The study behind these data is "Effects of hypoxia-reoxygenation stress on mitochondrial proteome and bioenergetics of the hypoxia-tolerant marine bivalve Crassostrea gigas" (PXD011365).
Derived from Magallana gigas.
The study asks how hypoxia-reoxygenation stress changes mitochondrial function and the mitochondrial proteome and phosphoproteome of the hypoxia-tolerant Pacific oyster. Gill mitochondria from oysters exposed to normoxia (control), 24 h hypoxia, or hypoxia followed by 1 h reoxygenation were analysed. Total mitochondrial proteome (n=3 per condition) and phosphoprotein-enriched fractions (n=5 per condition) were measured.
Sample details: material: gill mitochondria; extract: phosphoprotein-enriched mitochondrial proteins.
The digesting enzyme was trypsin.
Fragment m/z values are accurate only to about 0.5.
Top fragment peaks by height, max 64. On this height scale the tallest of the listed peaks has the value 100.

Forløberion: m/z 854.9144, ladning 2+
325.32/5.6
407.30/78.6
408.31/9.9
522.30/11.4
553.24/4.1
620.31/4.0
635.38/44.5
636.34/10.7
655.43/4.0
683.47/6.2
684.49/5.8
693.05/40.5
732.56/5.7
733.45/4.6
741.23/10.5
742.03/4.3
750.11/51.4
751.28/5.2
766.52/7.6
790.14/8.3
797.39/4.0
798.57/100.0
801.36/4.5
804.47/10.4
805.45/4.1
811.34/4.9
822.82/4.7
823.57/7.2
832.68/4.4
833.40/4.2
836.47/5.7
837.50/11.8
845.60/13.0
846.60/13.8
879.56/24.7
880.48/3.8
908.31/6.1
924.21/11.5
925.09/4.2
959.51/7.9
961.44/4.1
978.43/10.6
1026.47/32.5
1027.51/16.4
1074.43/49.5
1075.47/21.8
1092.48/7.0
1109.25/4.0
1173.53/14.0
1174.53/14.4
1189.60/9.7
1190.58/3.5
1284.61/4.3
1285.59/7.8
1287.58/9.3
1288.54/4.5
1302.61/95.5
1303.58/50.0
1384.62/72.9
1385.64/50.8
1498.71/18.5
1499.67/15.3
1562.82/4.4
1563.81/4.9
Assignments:
y13²⁺ 798.57
b11 1302.61
y3 407.30
y11 1384.62
y12²⁺ 750.11
y11 iso1 1385.64
b11 iso1 1303.58
b9 1074.43
y5 635.38
y11²⁺ 693.05
y8 1026.47
y7 879.56
b9 iso1 1075.47
y12 1498.71
y8 iso1 1027.51
y12 iso1 1499.67
y9 1173.53
y4 522.30
y5 iso1 636.34
y3 iso1 408.31
y10 1287.58
b8 959.51
b11-NH3 1285.59
b6 683.47
b3 325.32
b13 iso1 1563.81
y10 iso1 1288.54
b13 1562.82
b11-H2O 1284.61
a6 655.43
y7 iso1 880.48
Leading candidate: IPNPNFFEDLDPYK
ID confidence: 99%
Modified residues: none; Formula: C81H113N17O24; Precursor error: -0.1 ppm; Share of listed intensity explained: 79%; Bond coverage: 12 of 13; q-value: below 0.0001; Observed mass: 1707.814 Da; Residues the ladder does not order: P12-Y13